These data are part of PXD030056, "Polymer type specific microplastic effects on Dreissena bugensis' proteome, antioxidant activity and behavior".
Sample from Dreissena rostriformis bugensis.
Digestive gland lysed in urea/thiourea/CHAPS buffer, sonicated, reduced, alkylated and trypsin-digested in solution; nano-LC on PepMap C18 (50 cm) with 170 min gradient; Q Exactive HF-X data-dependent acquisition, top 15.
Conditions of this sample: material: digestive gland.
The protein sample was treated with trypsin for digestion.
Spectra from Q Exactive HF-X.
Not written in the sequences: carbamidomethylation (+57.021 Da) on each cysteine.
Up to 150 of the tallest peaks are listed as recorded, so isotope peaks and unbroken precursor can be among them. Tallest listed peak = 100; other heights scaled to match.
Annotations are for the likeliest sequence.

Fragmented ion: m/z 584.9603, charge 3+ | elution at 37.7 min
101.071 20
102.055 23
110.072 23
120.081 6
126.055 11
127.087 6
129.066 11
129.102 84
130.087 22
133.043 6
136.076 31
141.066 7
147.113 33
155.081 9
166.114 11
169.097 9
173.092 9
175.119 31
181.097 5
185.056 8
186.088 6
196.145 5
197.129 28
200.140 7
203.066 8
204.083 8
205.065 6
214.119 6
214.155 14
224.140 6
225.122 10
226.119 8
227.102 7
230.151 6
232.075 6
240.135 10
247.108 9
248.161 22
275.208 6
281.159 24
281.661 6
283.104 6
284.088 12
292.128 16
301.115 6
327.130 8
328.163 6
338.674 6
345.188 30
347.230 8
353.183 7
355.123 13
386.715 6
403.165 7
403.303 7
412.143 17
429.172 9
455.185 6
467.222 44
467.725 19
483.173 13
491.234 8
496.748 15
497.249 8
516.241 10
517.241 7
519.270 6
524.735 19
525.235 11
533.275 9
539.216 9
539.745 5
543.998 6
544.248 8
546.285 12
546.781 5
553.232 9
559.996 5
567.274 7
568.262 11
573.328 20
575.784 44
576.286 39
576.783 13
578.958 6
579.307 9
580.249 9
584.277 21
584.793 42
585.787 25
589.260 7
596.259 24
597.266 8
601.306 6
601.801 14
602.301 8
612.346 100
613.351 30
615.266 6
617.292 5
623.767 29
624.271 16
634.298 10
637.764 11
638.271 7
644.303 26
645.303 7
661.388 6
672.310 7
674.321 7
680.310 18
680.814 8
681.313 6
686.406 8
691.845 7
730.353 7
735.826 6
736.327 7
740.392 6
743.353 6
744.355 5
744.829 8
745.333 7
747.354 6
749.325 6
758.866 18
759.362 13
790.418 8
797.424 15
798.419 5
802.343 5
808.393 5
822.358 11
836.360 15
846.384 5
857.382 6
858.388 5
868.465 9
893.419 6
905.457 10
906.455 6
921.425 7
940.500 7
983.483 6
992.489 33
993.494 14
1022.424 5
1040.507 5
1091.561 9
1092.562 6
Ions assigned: 147.113 y1 | 275.208 y2 | 403.303 y3 | 661.388 y5 | 905.457 y7 | 992.489 y8 | 496.748 y8++ | 1091.561 y9 | 546.285 y9++ | 691.845 y11++ | 129.102 y1-H2O | 130.087 y1-NH3 | 386.715 y6-H2O++ | 601.306 y10-H2O++ | 601.801 y10-NH3++ | 747.354 y12-H2O++ | 224.140 b2-H2O | 225.122 b2-NH3 | 353.183 b3-H2O | 516.241 b4-H2O | 644.303 b5-H2O | 101.071 a1 | 214.155 a2 | 578.958 prec-H2O+++ | 102.055 imm. E | 136.076 imm. Y | 497.249 y8++ 13C | 517.241 b4-H2O 13C | 602.301 y10-NH3++ 13C | 645.303 b5-H2O 13C | 906.455 y7 13C | 993.494 y8 13C | 1092.562 y9 13C
Leading candidate: QLEYQVSDEEEKKK
Match confidence: 0.99
PTMs: none
Formula: C75H121N19O29
Calculated mass: 1751.8578 Da
Precursor error: +0.7 ppm
Bonds covered: 8 of 13
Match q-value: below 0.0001
Order taken from the database: Q1-E3, Y4-Q5, D8-E9
Probable co-eluting peptide: CANHLPEVTK [z=2] - 232.075 b2 | 248.161 y2 | 347.230 y3 | 573.328 y5 | 596.259 b5 | 686.406 y6 | 822.358 b7 | 921.425 b8